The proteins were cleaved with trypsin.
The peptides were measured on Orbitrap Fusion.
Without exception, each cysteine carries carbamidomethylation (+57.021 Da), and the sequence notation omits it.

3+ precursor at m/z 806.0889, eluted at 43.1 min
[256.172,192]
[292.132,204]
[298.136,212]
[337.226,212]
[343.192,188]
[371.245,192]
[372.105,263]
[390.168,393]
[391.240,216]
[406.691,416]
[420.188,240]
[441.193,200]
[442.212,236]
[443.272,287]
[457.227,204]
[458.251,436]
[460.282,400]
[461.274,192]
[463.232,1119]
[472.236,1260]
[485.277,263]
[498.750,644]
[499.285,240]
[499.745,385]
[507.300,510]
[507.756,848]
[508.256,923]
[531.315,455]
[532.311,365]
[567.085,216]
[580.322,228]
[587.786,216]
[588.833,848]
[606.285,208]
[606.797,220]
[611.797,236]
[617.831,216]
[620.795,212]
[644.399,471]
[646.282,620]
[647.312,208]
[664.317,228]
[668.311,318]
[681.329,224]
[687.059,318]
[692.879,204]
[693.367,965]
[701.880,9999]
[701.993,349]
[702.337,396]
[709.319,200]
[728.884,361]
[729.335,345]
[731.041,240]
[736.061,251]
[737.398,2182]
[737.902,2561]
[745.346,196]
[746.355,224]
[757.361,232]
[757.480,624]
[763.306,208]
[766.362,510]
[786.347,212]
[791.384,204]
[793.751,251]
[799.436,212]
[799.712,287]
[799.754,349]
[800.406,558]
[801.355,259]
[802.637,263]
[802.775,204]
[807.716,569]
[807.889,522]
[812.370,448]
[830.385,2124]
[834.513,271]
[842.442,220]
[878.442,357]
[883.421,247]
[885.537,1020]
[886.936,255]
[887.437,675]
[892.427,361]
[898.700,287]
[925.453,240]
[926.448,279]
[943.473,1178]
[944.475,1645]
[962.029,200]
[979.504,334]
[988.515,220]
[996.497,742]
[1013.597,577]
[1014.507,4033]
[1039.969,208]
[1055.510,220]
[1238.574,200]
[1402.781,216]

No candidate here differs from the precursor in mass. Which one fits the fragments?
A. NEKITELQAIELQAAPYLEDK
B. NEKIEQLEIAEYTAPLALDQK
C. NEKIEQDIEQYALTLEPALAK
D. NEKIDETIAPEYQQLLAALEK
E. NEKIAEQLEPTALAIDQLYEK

NEKIDETIAPEYQQLLAALEK, candidate D. b and y ions that find a matching peak: 1 for A, 1 for B, 1 for C, 22 for D and 2 for E.

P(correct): 99%
Identified fragments: 701.88 y12 2+, 1014.51 b9, 737.90 y13 2+ iso1, 737.40 y13 2+, 830.39 b7, 472.24 b8 2+, 943.47 b8, 463.23 b8-H2O 2+, 885.54 y8, 693.37 y12-NH3 2+, 508.26 b9 2+ iso1, 507.76 b9 2+, 588.83 y10 2+, 996.50 b9-H2O, 498.75 b9-H2O 2+, 757.48 y7, 646.28 int PEYQQ, 1013.60 y9, 800.41 prec-NH3 3+, 507.30 y9 2+, 766.36 b13 2+, 644.40 y6, 531.32 y5, 812.37 b7-H2O, 406.69 b7-H2O 2+, 460.28 y4, 702.34 b12 2+, 728.88 y13-NH3 2+, 729.34 b6, 443.27 y8 2+, 926.45 b8-NH3, 485.28 b4, 886.94 b15 2+, 420.19 int YQQ, 925.45 b8-H2O, 611.80 b11-H2O 2+, 757.36 b13-H2O 2+, 580.32 y10-NH3 2+, 298.14 int APE, 620.80 b11 2+, 692.88 y12-H2O 2+